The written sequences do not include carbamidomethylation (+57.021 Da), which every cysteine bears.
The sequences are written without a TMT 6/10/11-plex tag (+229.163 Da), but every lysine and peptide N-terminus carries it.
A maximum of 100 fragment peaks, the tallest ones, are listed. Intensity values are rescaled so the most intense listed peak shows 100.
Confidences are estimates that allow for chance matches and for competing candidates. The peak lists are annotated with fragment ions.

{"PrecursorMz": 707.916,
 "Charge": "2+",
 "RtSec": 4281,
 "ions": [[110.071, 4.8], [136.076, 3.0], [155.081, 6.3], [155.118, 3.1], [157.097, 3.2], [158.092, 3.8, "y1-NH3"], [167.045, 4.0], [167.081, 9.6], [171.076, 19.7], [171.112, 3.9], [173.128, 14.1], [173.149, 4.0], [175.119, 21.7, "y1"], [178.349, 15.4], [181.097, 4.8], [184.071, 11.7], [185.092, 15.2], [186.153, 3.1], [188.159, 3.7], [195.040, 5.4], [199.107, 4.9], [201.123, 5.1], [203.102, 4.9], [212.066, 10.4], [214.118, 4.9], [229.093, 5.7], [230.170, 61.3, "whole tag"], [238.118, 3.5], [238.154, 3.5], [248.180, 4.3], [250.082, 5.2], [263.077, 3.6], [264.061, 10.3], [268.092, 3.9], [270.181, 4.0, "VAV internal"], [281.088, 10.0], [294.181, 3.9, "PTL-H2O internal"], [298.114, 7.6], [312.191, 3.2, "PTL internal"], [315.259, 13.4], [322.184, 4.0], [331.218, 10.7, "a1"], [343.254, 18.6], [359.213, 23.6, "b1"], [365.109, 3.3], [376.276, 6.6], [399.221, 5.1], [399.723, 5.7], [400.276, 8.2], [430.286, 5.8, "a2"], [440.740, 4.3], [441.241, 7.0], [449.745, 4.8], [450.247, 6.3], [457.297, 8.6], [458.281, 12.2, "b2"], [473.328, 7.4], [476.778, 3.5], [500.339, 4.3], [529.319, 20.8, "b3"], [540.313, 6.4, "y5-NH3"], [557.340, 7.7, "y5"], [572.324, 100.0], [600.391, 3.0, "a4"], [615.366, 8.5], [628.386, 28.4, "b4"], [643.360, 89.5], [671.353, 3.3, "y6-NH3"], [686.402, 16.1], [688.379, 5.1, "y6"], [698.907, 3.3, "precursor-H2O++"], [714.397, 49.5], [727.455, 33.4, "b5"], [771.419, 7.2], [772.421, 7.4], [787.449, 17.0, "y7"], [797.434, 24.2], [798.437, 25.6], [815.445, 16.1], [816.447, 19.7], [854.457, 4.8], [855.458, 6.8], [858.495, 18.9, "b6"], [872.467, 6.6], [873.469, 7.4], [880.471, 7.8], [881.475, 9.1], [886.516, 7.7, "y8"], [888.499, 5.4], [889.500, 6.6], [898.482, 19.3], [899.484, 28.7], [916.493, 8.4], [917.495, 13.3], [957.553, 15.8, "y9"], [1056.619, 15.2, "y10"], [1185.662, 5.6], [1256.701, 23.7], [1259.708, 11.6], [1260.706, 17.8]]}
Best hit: EVAVVMPTLAR (confidence 0.99)
Calculated monoisotopic mass: 1413.8217 Da
Share of listed intensity explained: 28%
Species: Homo sapiens
Neutral mass: 1413.817 Da
Residues the ladder does not order: P7-A10

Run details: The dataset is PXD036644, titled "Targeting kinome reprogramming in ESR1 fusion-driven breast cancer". The study covers Homo sapiens and Mus musculus. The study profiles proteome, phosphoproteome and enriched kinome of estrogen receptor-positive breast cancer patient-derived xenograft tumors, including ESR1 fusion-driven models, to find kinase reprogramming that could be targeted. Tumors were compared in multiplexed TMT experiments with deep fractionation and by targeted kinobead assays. Experimental condition: material: patient-derived xenograft tumor; clinical group: ER-positive breast cancer; fraction: 05. Digested with trypsin. Spectra from LTQ Orbitrap, fragmentation method HCD.